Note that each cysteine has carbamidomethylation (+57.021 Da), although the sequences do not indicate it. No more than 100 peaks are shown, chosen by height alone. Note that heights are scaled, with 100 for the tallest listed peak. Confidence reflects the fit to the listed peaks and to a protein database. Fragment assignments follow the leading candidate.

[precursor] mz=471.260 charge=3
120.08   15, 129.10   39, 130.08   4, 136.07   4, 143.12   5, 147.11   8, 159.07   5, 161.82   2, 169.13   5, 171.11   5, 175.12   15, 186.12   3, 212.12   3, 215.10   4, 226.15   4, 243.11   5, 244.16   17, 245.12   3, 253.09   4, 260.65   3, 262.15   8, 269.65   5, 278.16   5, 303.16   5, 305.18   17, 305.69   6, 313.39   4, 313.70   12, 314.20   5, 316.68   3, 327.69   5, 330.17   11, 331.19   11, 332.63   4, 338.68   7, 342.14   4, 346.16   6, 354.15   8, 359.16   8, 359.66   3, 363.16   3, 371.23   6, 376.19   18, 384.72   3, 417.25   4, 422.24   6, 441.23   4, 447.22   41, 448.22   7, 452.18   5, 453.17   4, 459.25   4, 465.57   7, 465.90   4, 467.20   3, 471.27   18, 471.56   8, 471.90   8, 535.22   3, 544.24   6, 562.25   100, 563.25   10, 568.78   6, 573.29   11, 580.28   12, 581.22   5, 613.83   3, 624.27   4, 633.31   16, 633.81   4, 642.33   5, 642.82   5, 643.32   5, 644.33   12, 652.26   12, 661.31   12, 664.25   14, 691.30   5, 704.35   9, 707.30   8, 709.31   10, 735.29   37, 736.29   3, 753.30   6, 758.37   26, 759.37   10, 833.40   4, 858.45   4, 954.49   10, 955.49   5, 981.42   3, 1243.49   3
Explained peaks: 147.11 -> y1 | 244.16 -> y2 | 331.19 -> y3 | 459.25 -> y4 | 573.29 -> y5 | 644.33 -> y6 | 758.37 -> y7 | 954.49 -> y9 | 613.83 -> y12^2 | 642.33 -> y13^2 | 186.12 -> b2 | 371.23 -> b4 | 278.16 -> b6^2 | 327.69 -> b7^2 | 384.72 -> b8^2 | 129.10 -> y1-18 | 130.08 -> y1-17 | 226.15 -> y2-18 | 441.23 -> b5-17 | 269.65 -> b6-17^2 | 465.57 -> p-17^3 | 759.37 -> y7 isotope | 955.49 -> y9 isotope
Interpretation: KGGKSPVNANQSPK, 99%
Modified residues: none | Calculated monoisotopic mass: 1410.7579 Da | Explained intensity: 25% | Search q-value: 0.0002 | Neutral mass: 1410.758 Da

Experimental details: The sample comes from Arabidopsis thaliana. The digestion used trypsin. Instrument used: Orbitrap Exploris 480. Fragmentation used: HCD.